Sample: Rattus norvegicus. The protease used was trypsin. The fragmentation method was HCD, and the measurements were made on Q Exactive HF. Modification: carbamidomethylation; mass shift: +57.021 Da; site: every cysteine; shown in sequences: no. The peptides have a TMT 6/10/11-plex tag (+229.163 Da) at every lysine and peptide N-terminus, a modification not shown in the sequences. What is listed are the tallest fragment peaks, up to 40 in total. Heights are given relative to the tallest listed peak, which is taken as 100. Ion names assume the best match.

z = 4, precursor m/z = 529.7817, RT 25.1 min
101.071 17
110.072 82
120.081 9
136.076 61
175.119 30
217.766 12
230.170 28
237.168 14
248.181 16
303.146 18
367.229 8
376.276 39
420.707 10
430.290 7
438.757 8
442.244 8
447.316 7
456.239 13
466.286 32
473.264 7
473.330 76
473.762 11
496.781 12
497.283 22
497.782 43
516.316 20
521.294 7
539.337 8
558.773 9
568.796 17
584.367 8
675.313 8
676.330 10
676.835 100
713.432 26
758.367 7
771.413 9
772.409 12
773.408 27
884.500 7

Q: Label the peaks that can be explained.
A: 376.28: y1 +K, 473.33: y2 +P, 237.17: y2^2, 438.76: b3^2 +KCE, 568.80: b5^2 +ME, 676.84: b7^2 +TD, 758.37: b8^2 +Y, 584.37: y3-NH3, 676.33: y9-H2O^2, 101.07: imm Q, 136.08: imm Y, 230.17: whole tag

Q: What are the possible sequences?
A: KCEMETDYQPK
Conf.: very strong
Other candidates: nothing close

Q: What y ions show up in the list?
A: y1 and y2.